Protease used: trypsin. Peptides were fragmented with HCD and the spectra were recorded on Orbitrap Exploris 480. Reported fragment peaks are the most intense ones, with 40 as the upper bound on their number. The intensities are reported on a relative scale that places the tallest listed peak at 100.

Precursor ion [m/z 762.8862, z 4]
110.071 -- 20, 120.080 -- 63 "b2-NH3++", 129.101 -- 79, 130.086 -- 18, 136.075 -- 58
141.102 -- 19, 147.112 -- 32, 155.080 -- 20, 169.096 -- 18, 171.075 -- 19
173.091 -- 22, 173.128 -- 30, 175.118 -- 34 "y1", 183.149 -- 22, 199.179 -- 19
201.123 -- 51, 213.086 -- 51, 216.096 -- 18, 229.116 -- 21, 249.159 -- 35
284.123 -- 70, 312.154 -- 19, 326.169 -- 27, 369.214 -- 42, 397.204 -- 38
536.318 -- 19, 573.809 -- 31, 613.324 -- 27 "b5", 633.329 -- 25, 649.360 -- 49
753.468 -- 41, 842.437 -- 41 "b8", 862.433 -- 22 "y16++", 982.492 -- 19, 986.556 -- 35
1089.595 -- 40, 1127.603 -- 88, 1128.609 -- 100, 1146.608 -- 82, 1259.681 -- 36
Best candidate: RVDELASALQELGFSAVGIQGDM(ox)VQKDR
Confidence: 60%
Observed mass: 3047.516 Da